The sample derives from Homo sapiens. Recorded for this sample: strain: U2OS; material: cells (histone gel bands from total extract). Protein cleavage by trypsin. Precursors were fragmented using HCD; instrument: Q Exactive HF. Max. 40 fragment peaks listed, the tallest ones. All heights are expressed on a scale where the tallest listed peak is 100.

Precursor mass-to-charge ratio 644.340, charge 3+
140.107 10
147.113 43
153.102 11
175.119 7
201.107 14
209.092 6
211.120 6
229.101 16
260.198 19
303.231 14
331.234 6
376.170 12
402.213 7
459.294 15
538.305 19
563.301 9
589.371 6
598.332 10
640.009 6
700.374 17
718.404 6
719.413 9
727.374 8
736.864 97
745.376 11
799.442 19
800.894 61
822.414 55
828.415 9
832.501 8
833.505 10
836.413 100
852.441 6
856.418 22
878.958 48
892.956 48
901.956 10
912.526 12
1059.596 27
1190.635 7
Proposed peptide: ARQLEEELRTMDQALK
Confidence in the match: high
Mods: none
Formula: C80H139N25O28S
Calculated monoisotopic mass: 1929.9942 Da
Share of listed intensity explained: 57%
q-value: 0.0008
Interpreted peaks:
147.113  y1
211.120  b2-17
260.198  y2
331.234  y3
459.294  y4
538.305  y9^2
563.301  b9^2
598.332  b5
727.374  b6
736.864  b12^2
800.894  b13^2
836.413  b14^2
852.441  y14^2
856.418  b7
892.956  b15^2